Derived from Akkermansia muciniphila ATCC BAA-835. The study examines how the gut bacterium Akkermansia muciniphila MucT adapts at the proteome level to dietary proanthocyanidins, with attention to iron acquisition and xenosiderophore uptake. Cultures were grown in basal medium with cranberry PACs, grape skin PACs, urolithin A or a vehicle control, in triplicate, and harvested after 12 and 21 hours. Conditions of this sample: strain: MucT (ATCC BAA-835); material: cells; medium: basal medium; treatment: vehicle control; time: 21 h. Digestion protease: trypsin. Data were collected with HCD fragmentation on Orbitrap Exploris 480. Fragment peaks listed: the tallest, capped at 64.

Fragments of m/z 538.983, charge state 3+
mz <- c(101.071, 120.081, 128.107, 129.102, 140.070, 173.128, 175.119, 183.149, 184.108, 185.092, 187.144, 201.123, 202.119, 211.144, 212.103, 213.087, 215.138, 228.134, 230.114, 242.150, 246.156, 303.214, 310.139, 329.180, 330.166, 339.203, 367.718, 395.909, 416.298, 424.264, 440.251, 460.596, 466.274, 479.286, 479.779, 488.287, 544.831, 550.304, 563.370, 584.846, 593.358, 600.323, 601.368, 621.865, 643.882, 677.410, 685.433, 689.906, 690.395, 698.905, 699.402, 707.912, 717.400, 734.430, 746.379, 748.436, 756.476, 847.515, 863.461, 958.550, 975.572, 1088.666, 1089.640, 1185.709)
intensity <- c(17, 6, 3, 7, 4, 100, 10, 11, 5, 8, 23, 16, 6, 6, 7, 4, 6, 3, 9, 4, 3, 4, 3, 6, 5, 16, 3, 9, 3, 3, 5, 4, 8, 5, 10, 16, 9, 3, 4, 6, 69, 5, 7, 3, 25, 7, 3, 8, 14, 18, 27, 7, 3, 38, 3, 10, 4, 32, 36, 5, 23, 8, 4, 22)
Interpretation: SIQTPLQLGNFLKR (almost certain)
PTMs: none
Elemental formula: C73H123N21O20
Monoisotopic mass: 1613.9253 Da
Matched intensity: 74%
Bond coverage: 12 of 13
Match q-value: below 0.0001
Protein match: Putative cytochrome c (Amuc_1215, B2URF5)
Location: 206-219
Species: Akkermansia muciniphila
Neutral mass: 1613.927 Da
Residues whose order the peaks leave open: S1-I2
Labelled peaks: [(173.128, "a2"), (593.358, "y10(2+)"), (734.430, "y6"), (847.515, "y7"), (699.402, "y12-17(2+)"), (643.882, "y11(2+)"), (975.572, "y8"), (1185.709, "y10"), (698.905, "y12-18(2+)"), (101.071, "imm. Q"), (201.123, "b2"), (488.287, "y8(2+)"), (339.203, "internal-PLQ"), (183.149, "internal-PL-28"), (479.779, "y8-17(2+)"), (175.119, "y1"), (544.831, "y9(2+)"), (230.114, "internal-QT"), (1088.666, "y9"), (707.912, "y12(2+)"), (212.103, "internal-QT-18"), (677.410, "y5"), (211.144, "internal-PL"), (584.846, "y10-17(2+)"), (329.180, "b3"), (120.081, "imm. F"), (202.119, "internal-QT-28"), (440.251, "internal-IQTP"), (958.550, "y8-17"), (563.370, "y4"), (303.214, "y2"), (242.150, "internal-IQ"), (416.298, "y3"), (717.400, "y6-17"), (367.718, "y6(2+)"), (424.264, "y7(2+)")]